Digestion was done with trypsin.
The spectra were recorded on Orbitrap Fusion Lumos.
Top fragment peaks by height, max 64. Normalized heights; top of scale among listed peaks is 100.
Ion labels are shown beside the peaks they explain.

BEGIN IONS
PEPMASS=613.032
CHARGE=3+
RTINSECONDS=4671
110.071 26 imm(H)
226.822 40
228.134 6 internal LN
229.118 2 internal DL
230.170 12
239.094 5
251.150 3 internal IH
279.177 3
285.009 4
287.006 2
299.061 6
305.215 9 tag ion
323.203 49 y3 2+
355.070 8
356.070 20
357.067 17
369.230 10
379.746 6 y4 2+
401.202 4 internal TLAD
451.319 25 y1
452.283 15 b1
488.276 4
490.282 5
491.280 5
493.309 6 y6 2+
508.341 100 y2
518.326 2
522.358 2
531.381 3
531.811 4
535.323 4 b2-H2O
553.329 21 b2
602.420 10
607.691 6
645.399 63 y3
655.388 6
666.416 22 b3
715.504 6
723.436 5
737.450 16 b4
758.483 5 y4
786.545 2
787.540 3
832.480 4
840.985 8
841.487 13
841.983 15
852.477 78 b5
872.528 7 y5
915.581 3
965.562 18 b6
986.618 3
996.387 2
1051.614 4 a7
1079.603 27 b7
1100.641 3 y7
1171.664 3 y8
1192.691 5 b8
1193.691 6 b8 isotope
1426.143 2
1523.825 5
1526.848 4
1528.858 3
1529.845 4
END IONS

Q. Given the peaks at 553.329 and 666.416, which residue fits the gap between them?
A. The residue matching the gap of 113.087 is leucine or isoleucine (L/I), residue mass 113.084.

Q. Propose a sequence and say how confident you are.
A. [TMTpro]-FTLADLNIHGK[TMTpro]
Reliability: firm, 99%
Probably mixed in: [TMTpro]-LLALAEPTSNAK[TMTpro]/3 at m/z 612.71, with 522.358 -> y2 | 531.381 -> b2 | 602.420 -> b3 | 715.504 -> b4 | 723.436 -> y4 | 786.545 -> b5 | 915.581 -> b6